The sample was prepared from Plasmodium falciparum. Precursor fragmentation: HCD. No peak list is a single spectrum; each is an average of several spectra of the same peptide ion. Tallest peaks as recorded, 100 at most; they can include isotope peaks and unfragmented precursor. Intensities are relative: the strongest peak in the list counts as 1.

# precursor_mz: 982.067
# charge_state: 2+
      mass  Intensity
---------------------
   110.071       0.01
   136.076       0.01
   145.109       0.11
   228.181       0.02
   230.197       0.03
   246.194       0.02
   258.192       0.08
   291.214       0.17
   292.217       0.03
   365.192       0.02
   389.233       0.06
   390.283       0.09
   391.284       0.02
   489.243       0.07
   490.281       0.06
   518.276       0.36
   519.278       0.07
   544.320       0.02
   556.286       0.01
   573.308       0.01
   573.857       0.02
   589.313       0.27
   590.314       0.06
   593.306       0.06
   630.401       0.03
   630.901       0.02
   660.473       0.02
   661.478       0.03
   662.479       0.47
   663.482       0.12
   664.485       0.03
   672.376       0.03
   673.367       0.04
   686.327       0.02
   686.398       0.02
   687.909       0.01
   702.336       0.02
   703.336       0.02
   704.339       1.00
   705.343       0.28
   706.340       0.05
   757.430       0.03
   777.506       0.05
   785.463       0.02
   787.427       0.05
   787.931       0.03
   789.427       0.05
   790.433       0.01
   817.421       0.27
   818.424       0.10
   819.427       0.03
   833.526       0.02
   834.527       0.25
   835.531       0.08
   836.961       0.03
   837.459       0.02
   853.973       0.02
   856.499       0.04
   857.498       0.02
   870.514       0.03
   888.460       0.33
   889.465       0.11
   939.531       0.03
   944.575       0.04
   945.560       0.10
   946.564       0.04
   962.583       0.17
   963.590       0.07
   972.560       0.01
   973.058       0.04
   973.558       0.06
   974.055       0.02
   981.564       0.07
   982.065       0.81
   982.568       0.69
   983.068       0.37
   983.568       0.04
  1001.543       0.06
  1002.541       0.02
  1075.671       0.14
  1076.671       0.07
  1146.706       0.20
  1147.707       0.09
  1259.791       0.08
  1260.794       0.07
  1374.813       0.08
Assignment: [iTRAQ4plex]-LMEADIAIQGDK[iTRAQ4plex]VK[iTRAQ4plex], probability 0.99
Modifications: an iTRAQ 4-plex tag on the N-terminus, an iTRAQ 4-plex tag on K12 and an iTRAQ 4-plex tag on K14
Calculated monoisotopic mass: 1962.1185 Da
Backbone bonds with an ion: 13 of 13
Residues the ladder does not order: none
Peak assignments: y1 at 291.21 | y2 at 390.28 | y3 at 662.48 | y4 at 777.51 | y5 at 834.53 | y6 at 962.58 | y7 at 1075.67 | y8 at 1146.71 | y8^2+ at 573.86 | y9 at 1259.79 | y9^2+ at 630.40 | y10 at 1374.81 | y10^2+ at 687.91 | b1 at 258.19 | b2 at 389.23 | b3 at 518.28 | b4 at 589.31 | b5 at 704.34 | b6 at 817.42 | b7 at 888.46 | b8 at 1001.54 | b12^2+ at 787.43 | b13^2+ at 836.96 | y6-18 at 944.58 | y6-17 at 945.56 | b5-18 at 686.33 | a1 at 230.20 | a3 at 490.28 | a6 at 789.43 | precursor-18^2+ at 973.06 | precursor-17^2+ at 973.56 | precursor^2+ at 982.07 | internal GDK[iTRAQ4plex]V at 544.32 | internal QGDK[iTRAQ4plex] at 573.31 | tag ion at 145.11 | y1 isotope at 292.22 | y2 isotope at 391.28 | b3 isotope at 519.28 | b4 isotope at 590.31 | y9^2+ isotope at 630.90 | y3 isotope at 663.48 | y3 2nd isotope at 664.49 | b5 isotope at 705.34 | b5 2nd isotope at 706.34 | b12^2+ isotope at 787.93 | a6 isotope at 790.43 | b6 isotope at 818.42 | b6 2nd isotope at 819.43 | y5 isotope at 835.53 | b13^2+ isotope at 837.46 | b7 isotope at 889.47 | y6-17 isotope at 946.56 | y6 isotope at 963.59 | precursor-17^2+ isotope at 974.06 | precursor^2+ isotope at 982.57 | precursor^2+ 2nd isotope at 983.07 | precursor^2+ 3rd isotope at 983.57 | b8 isotope at 1002.54 | y7 isotope at 1076.67 | y8 isotope at 1147.71 | y9 isotope at 1260.79